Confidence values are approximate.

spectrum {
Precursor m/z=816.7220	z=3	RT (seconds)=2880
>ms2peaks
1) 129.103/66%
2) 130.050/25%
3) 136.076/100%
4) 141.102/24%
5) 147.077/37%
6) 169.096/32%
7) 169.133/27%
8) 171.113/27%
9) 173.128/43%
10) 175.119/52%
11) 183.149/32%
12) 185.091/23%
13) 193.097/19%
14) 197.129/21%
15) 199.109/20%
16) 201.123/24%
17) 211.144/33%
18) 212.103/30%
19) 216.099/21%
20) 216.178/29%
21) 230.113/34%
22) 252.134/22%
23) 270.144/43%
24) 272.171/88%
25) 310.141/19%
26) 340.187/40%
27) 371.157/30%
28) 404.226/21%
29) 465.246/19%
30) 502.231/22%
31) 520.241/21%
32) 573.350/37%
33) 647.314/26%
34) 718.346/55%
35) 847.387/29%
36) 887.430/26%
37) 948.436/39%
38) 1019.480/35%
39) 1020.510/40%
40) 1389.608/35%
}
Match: SLPATSYPLEPTGDATEANETQR (0.90)
Molecular formula: C103H162N28O41 | Precursor mass error: -0.4 ppm | Precursor neutral mass: 2447.144 Da | Order not shown by the fragments: S1-L2, P3-E10, P11-D14, N19-E20, T21-Q22
Peak annotations:
ion	m/z
y1	175.12
y3	404.23
y5	647.31
y6	718.35
y7	847.39
y8	948.44
y9	1019.48
y13	1389.61
b2	201.12
a2	173.13
int. PAT-H2O	252.13
int. PAT	270.14
int. PLE	340.19
int. PTGD	371.16
int. PATSY	520.24
Y immonium	136.08

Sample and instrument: Conditions of this sample: material: conidial surface peptides (trypsin shaving); medium: potato dextrose agar. For digestion, trypsin was used. The mass spectrometer was Q Exactive HF.